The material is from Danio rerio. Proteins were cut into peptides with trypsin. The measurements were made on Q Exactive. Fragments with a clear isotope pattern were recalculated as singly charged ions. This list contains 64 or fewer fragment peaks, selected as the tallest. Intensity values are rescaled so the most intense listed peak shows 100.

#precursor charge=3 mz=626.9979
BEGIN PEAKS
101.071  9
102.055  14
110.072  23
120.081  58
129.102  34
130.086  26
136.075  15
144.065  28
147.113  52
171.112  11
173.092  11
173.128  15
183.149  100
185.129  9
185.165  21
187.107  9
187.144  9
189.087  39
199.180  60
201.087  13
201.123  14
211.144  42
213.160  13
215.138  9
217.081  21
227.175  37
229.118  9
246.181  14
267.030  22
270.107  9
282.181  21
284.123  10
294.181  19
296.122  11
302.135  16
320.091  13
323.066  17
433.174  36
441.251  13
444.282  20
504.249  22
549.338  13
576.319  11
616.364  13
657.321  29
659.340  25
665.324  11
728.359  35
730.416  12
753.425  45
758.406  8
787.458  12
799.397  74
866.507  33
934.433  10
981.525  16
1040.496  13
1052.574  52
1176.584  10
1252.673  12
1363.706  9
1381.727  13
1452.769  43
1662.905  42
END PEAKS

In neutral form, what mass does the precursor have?
1877.972 Da, where the mass equals 3 times (m/z − 1.00728).

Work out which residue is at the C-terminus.
Lysine, i.e. K.

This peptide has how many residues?
Length: 18 residues.

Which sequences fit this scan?
DTPIAETVADIHEVAAVK
Conf.: confident

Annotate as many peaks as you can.
102.06  imm E
110.07  imm H
129.10  y1-H2O
130.09  y1-NH3
147.11  y1
189.09  a2
217.08  b2
246.18  y2
282.18  internal PIA
284.12  internal AET-H2O
296.12  b3-H2O
302.14  internal AET
576.32  y11++
616.36  y6
753.43  y7
866.51  y8
981.53  y9
1052.57  y10
1252.67  y12
1363.71  y13-H2O
1381.73  y13
1452.77  y14
1662.91  y16

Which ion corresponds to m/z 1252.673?
m/z 1252.673 represents y12, namely the last 12 residues (TVADIHEVAAVK), charge 1+.

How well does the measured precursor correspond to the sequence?
-0.8 ppm, based on a calculated m/z of 626.9984.